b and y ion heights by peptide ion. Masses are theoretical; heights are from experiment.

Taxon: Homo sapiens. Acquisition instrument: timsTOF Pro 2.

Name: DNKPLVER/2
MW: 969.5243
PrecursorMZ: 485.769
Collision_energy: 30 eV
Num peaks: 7
304.162 16 y(2)
358.172 22 b(3)
403.230 13 y(3)
455.225 17 b(4)
516.314 7 y(4)
613.367 100 y(5)
741.462 8 y(6)

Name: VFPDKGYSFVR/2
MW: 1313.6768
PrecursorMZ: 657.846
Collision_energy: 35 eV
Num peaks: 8
459.224 50 b(4)
508.288 100 y(4)
671.351 76 y(5)
728.373 62 y(6)
856.468 21 y(7)
971.495 21 y(8)
1041.504 19 b(9)
1068.547 90 y(9)

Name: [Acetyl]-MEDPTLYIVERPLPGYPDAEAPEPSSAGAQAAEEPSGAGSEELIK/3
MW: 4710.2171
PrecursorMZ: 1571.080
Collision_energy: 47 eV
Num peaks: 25
502.324 17 y(4)
631.366 39 y(5)
729.312 18 b(6)
775.420 11 y(7)
846.457 47 y(8)
892.376 21 b(7)
951.458 32 y(20)^2
1005.460 7 b(8)
1043.500 100 y(22)^2
1087.563 10 y(11)
1104.528 25 b(9)
1156.548 54 y(24)^2
1216.606 16 y(12)
1292.106 16 y(27)^2
1345.648 25 y(13)
1389.672 19 b(11)
1398.146 7 y(29)^2
1405.665 19 b(25)^2
1487.722 37 y(15)
1508.189 7 y(31)^2
1556.715 9 y(32)^2
1599.809 8 b(13)
1612.758 33 b(30)^2
1613.257 50 y(33)^2
1661.784 59 y(34)^2

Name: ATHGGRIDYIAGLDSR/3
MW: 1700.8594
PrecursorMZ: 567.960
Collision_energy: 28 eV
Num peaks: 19
262.151 45 y(2)
310.151 27 b(3)
377.178 46 y(3)
404.707 27 b(8)^2
486.238 40 b(9)^2
490.262 38 y(4)
542.780 95 b(10)^2
547.283 52 y(5)
606.810 24 b(12)^2
618.321 47 y(6)
639.844 18 y(11)^2
696.865 100 y(13)^2
731.405 9 y(7)
764.381 51 b(15)^2
765.395 55 y(14)^2
808.406 17 b(8)
815.918 72 y(15)^2
894.468 33 y(8)
971.469 28 b(9)

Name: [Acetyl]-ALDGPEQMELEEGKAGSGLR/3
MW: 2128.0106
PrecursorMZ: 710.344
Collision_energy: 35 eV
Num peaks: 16
399.187 57 b(4)
489.278 14 y(5)
502.262 30 y(10)^2
558.804 32 y(11)^2
560.315 47 y(6)
688.410 30 y(7)
688.846 100 y(13)^2
745.432 13 y(8)
752.875 44 y(14)^2
865.923 43 y(16)^2
874.474 69 y(9)
894.433 16 y(17)^2
1003.517 60 y(10)
1116.601 13 y(11)
1245.643 61 y(12)
1376.684 31 y(13)

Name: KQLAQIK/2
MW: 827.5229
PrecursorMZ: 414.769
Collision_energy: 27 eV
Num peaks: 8
260.197 47 y(2)
370.245 27 b(3)
388.255 19 y(3)
441.282 35 b(4)
459.293 100 y(4)
572.377 69 y(5)
682.425 9 b(6)
700.435 16 y(6)

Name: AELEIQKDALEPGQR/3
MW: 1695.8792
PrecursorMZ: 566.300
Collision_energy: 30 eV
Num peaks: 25
314.171 6 b(3)
360.199 18 y(3)
443.214 32 b(4)
443.225 13 y(8)^2
457.252 100 y(4)
464.243 25 b(8)^2
499.761 25 b(9)^2
507.272 32 y(9)^2
556.303 12 b(10)^2
571.302 24 y(10)^2
586.294 28 y(5)
627.844 12 y(11)^2
684.356 20 b(6)
692.365 24 y(12)^2
697.862 20 b(13)^2
699.378 6 y(6)
748.907 7 y(13)^2
770.416 12 y(7)
885.442 17 y(8)
927.478 5 b(8)
998.515 21 b(9)
1013.537 19 y(9)
1111.599 5 b(10)
1141.596 27 y(10)
1254.680 11 y(11)

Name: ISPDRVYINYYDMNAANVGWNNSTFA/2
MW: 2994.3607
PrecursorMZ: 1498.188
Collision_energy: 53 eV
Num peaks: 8
569.304 27 b(5)
653.289 14 y(6)
668.373 36 b(6)
896.390 14 y(8)
944.520 40 b(8)
995.458 26 y(9)
1384.690 48 b(11)
1499.717 100 b(12)

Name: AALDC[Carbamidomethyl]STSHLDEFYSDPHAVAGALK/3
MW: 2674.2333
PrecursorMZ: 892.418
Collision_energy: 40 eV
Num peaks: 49
256.166 5 b(3)
260.197 11 y(2)
331.234 18 y(3)
371.193 57 b(4)
383.732 62 y(8)^2
388.255 37 y(4)
432.259 100 y(9)^2
459.293 42 y(5)
489.772 23 y(10)^2
531.223 12 b(5)
533.288 50 y(11)^2
558.361 35 y(6)
614.820 24 y(12)^2
629.398 11 y(7)
650.777 43 b(12)^2
688.354 20 y(13)^2
719.303 12 b(7)
724.312 5 b(13)^2
752.875 24 y(14)^2
766.457 13 y(8)
806.335 22 b(8)
810.389 21 y(15)^2
863.510 24 y(9)
866.931 18 y(16)^2
935.460 34 y(17)^2
955.399 25 b(17)^2
978.537 26 y(10)
978.976 11 y(18)^2
1023.929 32 b(18)^2
1029.500 5 y(19)^2
1059.447 41 b(19)^2
1065.569 29 y(11)
1073.016 17 y(20)^2
1108.981 15 b(20)^2
1144.500 15 b(21)^2
1153.031 53 y(21)^2
1171.505 31 b(11)
1173.011 29 b(22)^2
1208.529 6 b(23)^2
1210.545 15 y(22)^2
1228.632 5 y(12)
1265.071 34 b(24)^2
1267.087 22 y(23)^2
1300.547 11 b(12)
1375.700 22 y(13)
1447.616 6 b(13)
1504.743 14 y(14)
1610.679 24 b(14)
1697.711 25 b(15)